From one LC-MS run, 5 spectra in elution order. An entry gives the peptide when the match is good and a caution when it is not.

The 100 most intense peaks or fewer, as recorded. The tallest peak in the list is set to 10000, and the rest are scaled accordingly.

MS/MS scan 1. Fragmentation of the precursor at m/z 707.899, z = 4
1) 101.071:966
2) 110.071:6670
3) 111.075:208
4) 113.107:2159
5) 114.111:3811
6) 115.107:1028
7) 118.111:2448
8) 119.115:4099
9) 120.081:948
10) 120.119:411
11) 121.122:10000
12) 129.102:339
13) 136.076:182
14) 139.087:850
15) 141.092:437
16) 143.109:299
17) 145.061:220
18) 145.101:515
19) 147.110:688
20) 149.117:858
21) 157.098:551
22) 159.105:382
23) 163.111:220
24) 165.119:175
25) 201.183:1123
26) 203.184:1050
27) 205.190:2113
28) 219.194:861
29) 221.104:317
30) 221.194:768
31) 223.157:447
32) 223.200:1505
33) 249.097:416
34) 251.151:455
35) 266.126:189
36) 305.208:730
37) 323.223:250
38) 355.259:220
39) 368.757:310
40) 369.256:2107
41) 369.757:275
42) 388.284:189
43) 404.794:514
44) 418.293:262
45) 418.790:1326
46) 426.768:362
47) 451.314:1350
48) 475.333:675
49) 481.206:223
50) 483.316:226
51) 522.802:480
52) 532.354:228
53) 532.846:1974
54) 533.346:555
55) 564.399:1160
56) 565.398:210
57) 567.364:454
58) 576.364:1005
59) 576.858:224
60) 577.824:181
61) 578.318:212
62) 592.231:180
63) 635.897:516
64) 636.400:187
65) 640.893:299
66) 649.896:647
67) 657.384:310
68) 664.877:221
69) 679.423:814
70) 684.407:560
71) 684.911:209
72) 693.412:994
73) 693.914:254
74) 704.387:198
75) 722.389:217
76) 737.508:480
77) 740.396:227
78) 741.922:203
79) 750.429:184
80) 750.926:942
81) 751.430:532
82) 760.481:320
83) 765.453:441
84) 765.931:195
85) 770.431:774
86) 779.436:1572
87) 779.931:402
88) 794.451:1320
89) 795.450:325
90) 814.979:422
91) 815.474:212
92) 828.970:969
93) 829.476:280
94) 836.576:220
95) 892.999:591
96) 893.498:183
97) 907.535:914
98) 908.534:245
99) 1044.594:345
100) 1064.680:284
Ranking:
* (itraq8)-K(itraq8)VLDSFSN(deam)GVQHLDDLK(itraq8) (confidence 0.98)
Mods: an iTRAQ 8-plex tag on the N-terminus, an iTRAQ 8-plex tag on K1, deamidation on N8 and an iTRAQ 8-plex tag on K17 | Molecular formula: C105[13C]21H206N31[15N]3O38 | Source protein: Hemoglobin subunit beta-C (HBBC, P02078)
Peak assignments: imm. Q (101.071); imm. H (110.071); imm. H iso1 (111.075); reporter ion (113.107); reporter ion (114.111); reporter ion (115.107); reporter ion (118.111); reporter ion (119.115); reporter ion (120.119); reporter ion (121.122); int(GV-CO) (129.102); int(GV) (157.098); int(HL) (251.151); int(QH) (266.126); intact tag (305.208); b1 2+ (369.256); b1 2+ iso1 (369.757); b2 2+ (418.790); y1 (451.314); b3 2+ (475.333); y6 2+ (522.802); b4 2+ (532.846); b4 2+ iso1 (533.346); y2 (564.399); y2 iso1 (565.398); b5 2+ (576.364); y7-H2O 2+ (577.824); y7-NH3 2+ (578.318); b6-H2O 2+ (640.893); b6 2+ (649.896); y9 2+ (664.877); y3 (679.423); b7-H2O 2+ (684.407); b7-H2O 2+ iso1 (684.911); b7 2+ (693.412); b7 2+ iso1 (693.914); y10 2+ (722.389); b1 (737.508); b8-H2O 2+ (741.922); b8 2+ (750.926); b8 2+ iso1 (751.430); b9-H2O 2+ (770.431); b9 2+ (779.436); b9 2+ iso1 (779.931); y4 (794.451); y4 iso1 (795.450); b10 2+ (828.970); b10 2+ iso1 (829.476); b2 (836.576); b11 2+ (892.999); b11 2+ iso1 (893.498); y5 (907.535); y5 iso1 (908.534); y6 (1044.594); b4 (1064.680)

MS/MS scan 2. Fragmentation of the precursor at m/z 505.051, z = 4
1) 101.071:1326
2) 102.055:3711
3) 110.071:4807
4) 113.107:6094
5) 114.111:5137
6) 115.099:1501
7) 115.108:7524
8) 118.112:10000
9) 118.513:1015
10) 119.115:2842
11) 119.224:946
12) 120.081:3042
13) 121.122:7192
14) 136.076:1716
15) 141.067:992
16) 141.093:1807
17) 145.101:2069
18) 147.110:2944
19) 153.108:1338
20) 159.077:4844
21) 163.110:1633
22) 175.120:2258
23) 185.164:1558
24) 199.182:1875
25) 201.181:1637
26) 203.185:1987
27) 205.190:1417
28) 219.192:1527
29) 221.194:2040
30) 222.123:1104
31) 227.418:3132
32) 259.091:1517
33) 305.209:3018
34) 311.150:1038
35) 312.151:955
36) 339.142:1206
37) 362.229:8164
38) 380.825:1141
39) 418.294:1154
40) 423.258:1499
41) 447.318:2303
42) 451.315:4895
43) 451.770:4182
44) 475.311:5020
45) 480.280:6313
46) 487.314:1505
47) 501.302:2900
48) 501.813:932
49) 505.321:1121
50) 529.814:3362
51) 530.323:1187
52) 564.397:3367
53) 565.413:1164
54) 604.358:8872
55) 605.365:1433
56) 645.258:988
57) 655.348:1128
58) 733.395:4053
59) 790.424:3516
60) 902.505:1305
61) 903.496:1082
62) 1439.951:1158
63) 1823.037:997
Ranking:
* (itraq8)-GLEE(cam)LLVGGSHLK(itraq8) (confidence 0.40)
* (itraq8)-GLEELLVGGSH(cam)LK(itraq8) (confidence 0.30)
* anything else (confidence 0.30)
The site of the modification is ambiguous.
Peak assignments, taking the likeliest candidate: imm. E (102.055); imm. H (110.071); reporter ion (113.107); reporter ion (114.111); reporter ion (115.108); reporter ion (118.112); reporter ion (119.115); reporter ion (121.122); intact tag (305.209); b1 (362.229); y5 2+ (423.258); a2 (447.318); y1 (451.315); y6 2+ (451.770); b2 (475.311); y7 2+ (501.302); y2 (564.397); b3 (604.358); b3 iso1 (605.365); b4 (790.424); b5 (903.496)

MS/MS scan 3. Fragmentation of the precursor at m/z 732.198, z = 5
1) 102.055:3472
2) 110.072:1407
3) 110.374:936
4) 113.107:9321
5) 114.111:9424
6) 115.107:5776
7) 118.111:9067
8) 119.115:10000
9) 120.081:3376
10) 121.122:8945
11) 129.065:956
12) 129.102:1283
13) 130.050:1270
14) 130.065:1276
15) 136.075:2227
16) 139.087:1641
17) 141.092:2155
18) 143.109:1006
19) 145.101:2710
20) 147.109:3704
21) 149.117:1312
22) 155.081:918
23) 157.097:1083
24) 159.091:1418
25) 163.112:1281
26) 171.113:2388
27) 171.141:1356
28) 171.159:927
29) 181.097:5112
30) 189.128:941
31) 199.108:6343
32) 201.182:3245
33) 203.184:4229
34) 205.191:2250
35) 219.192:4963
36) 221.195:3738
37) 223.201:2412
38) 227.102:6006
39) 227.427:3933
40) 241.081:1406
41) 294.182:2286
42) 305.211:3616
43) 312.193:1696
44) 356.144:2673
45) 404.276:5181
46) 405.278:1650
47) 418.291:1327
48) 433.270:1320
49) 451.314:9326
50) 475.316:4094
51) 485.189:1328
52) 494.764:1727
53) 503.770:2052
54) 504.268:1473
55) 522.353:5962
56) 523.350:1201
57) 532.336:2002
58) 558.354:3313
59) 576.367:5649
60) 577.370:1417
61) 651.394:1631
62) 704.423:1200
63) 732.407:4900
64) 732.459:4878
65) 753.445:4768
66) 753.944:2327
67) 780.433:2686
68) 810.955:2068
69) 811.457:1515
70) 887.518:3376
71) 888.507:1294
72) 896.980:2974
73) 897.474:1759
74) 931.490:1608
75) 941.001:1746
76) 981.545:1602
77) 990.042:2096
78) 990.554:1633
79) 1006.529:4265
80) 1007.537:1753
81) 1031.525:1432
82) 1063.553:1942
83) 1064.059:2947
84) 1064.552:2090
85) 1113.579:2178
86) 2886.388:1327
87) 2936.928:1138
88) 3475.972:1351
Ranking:
* (itraq8)-VATPVDWK(itraq8)N(deam)GDSVM(ox)VLPTIPEEEAK(itraq8) as its M+2 isotope (confidence 0.90)
Mods: an iTRAQ 8-plex tag on the N-terminus, an iTRAQ 8-plex tag on K8, deamidation on N9, oxidation on M14 and an iTRAQ 8-plex tag on K25 | Molecular formula: C142[13C]21H264N37[15N]3O51S
Peak assignments: imm. E (102.055); reporter ion (113.107); reporter ion (114.111); reporter ion (115.107); reporter ion (118.111); reporter ion (119.115); reporter ion (121.122); imm. W (159.091); intact tag (305.211); int(PEE) (356.144); b1 (404.276); b1 iso1 (405.278); y1 (451.314); b2 (475.316); y6-H2O 2+ (494.764); y6 2+ (503.770); y6 2+ iso1 (504.268); y2 (522.353); b3-H2O (558.354); b3 (576.367); b3 iso1 (577.370); y3 (651.394); b8 2+ (753.445); b8 2+ iso1 (753.944); y4 (780.433); b9 2+ (810.955); b9 2+ iso1 (811.457); b6 (887.518); y13 2+ (888.507); b11 2+ (896.980); b11 2+ iso1 (897.474); b12-H2O 2+ (931.490); b13 2+ (990.042); y6 (1006.529); y6 iso1 (1007.537); b14 2+ (1063.553); b14 2+ iso1 (1064.059); b14 2+ iso2 (1064.552)

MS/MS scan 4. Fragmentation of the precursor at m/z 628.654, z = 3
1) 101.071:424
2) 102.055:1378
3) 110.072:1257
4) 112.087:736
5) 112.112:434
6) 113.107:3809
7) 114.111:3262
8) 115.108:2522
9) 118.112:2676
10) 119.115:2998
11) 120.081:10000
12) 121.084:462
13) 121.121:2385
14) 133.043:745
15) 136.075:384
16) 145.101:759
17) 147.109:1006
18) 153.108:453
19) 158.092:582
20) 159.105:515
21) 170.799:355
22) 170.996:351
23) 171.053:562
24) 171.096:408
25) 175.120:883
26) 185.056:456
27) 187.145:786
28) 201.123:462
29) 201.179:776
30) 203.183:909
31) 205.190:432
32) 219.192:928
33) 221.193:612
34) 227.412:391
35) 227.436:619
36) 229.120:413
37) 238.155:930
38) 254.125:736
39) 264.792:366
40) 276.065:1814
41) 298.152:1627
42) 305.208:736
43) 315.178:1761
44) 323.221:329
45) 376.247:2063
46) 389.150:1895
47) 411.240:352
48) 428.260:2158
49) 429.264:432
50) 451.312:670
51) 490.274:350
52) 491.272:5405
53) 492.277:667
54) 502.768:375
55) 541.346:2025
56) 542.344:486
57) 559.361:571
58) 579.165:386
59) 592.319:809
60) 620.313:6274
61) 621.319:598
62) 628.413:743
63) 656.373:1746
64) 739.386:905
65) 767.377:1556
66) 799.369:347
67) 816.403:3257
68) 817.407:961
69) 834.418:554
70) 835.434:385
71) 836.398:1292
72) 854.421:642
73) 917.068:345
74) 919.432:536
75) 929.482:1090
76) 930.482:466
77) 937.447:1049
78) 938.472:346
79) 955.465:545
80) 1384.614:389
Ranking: unassigned

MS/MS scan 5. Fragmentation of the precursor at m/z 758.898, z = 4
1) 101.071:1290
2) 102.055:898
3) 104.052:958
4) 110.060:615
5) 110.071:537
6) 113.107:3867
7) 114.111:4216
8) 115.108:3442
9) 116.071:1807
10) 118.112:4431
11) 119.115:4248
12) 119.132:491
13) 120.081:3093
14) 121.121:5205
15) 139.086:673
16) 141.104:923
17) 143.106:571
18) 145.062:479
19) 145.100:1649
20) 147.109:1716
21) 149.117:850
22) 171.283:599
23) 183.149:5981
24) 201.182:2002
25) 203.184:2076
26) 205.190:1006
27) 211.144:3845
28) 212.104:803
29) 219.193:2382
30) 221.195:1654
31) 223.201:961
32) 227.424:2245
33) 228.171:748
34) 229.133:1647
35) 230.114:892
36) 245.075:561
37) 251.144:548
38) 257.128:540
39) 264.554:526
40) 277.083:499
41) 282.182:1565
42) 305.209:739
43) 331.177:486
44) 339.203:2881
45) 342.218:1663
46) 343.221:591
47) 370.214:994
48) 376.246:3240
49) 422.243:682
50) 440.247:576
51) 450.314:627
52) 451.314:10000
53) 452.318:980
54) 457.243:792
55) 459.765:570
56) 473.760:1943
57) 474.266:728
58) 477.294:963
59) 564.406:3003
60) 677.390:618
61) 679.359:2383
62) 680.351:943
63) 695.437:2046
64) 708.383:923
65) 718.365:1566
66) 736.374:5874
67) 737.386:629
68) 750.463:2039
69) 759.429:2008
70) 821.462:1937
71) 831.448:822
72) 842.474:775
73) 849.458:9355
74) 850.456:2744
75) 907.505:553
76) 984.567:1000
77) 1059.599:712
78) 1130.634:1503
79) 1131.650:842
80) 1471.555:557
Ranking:
* (itraq8)-ATSN(deam)GLPLAPLQTFTDEEM(ox)MIK(itraq8) (confidence 0.95)
Mods: an iTRAQ 8-plex tag on the N-terminus, deamidation on N4, oxidation on M19 and an iTRAQ 8-plex tag on K22 | Molecular formula: C119[13C]14H218N30[15N]2O43S2
Peak assignments: imm. Q (101.071); imm. E (102.055); imm. M (104.052); reporter ion (113.107); reporter ion (114.111); reporter ion (115.108); reporter ion (118.112); reporter ion (119.115); reporter ion (121.121); int(LP-CO) (183.149); int(LP) (211.144); int(QT-H2O) (212.104); int(QT) (230.114); int(DE) (245.075); int(EM(ox)) (277.083); int(PLA) (282.182); intact tag (305.209); int(PLQ) (339.203); b1 (376.246); int(PLQT) (440.247); y1 (451.314); y1 iso1 (452.318); b2 (477.294); y2 (564.406); b4 (679.359); y3 (695.437); a5 (708.383); b5-H2O (718.365); b5 (736.374); a6 (821.462); b6-H2O (831.448); y4 (842.474); b6 (849.458); b6 iso1 (850.456); b8 (1059.599); b9 (1130.634)

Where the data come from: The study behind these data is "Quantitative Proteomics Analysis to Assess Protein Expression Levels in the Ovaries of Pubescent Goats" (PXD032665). The sample originates from Capra hircus. Recorded for this sample: strain: Anhui white goat; material: ovary; itraq mix: prepubertal and pubertal ovaries. Proteins were digested with trypsin. For these measurements the instrument was Q Exactive HF.